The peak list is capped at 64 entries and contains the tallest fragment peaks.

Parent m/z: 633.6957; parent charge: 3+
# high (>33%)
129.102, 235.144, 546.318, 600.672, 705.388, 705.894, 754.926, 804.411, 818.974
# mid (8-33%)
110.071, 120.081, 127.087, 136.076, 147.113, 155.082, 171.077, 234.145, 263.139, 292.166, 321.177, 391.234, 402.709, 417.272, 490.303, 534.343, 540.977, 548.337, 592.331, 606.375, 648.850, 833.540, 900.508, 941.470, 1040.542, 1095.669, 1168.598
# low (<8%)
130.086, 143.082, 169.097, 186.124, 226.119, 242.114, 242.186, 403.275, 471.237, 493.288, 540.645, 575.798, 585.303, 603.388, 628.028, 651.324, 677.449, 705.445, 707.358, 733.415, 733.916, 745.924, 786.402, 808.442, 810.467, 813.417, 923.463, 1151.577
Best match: VYKVLKQVHPDTGISSK (confidence 99%)
Molecular formula: C86H143N23O25
Mass error: +1.4 ppm
Share of listed intensity explained: 84%
Cleavages seen: 15 of 16
Observed mass: 1898.065 Da
Residues the ladder does not order: T12-G13
Explained peaks: immonium H (110.07) | y1-H2O (129.10) | y1-NH3 (130.09) | immonium Y (136.08) | y1 (147.11) | y2 (234.15) | a2 (235.14) | internal LK (242.19) | b2 (263.14) | internal YK (292.17) | y3 (321.18) | b3 (391.23) | y8++ (402.71) | y9++ (471.24) | b4 (490.30) | internal KQVH (493.29) | y15+++ (546.32) | b9++ (548.34) | y11-H2O++ (575.80) | y6 (592.33) | y16+++ (600.67) | b5 (603.39) | y12++ (648.85) | y13++ (705.39) | y13++ isotope (705.89) | y7 (707.36) | b13++ (733.42) | b13++ isotope (733.92) | y14-H2O++ (745.92) | y14++ (754.93) | y8-H2O (786.40) | y8 (804.41) | y15-NH3++ (810.47) | y15++ (818.97) | y16++ (900.51) | y9-H2O (923.46) | y9 (941.47) | y10 (1040.54) | b9 (1095.67) | y11-NH3 (1151.58) | y11 (1168.60)

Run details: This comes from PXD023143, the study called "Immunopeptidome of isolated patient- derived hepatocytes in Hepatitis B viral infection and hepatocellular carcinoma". Organism(s): Homo sapiens. Enzyme field: none; sample not digested. Mass spectrometer Orbitrap Fusion Lumos, fragmentation HCD.